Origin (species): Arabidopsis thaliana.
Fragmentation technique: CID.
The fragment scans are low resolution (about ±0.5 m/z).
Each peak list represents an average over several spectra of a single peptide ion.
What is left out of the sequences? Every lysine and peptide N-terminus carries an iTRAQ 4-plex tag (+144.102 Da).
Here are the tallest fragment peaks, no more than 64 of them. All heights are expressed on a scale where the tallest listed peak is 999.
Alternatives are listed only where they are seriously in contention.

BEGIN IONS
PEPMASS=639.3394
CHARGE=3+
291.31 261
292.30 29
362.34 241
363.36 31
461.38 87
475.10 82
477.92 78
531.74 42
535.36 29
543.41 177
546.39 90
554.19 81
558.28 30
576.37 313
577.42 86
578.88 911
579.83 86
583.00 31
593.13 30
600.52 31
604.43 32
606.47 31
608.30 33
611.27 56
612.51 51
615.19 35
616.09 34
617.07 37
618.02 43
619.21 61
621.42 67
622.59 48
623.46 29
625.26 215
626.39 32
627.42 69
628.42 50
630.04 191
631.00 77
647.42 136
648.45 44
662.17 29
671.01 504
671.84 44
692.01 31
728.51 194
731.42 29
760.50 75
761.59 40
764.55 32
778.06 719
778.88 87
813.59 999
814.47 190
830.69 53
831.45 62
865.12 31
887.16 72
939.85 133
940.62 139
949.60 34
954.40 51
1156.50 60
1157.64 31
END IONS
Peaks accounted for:
y1	291.31
y2	362.34
y2 iso1	363.36
y3	461.38
b9^2	477.92
b10^2	543.41
b5	546.39
y4	576.37
y4 iso1	577.42
b11^2	578.88
y5	647.42
y5 iso1	648.45
b13^2	671.01
b14^2	728.51
y6	760.50
y6 iso1	761.59
b15^2	778.06
b16^2	813.59
b11	1156.50
b11 iso1	1157.64
ID: SATAASSYAMALADVAK
Confidence in the match: 99%
Elemental formula: C77[13C]6H138N20[15N]2O27S | Monoisotopic mass: 1914.9964 Da | Cleavages seen: 9 of 16 | From protein: ATP synthase subunit delta, chloroplastic (ATPD, Q9SSS9)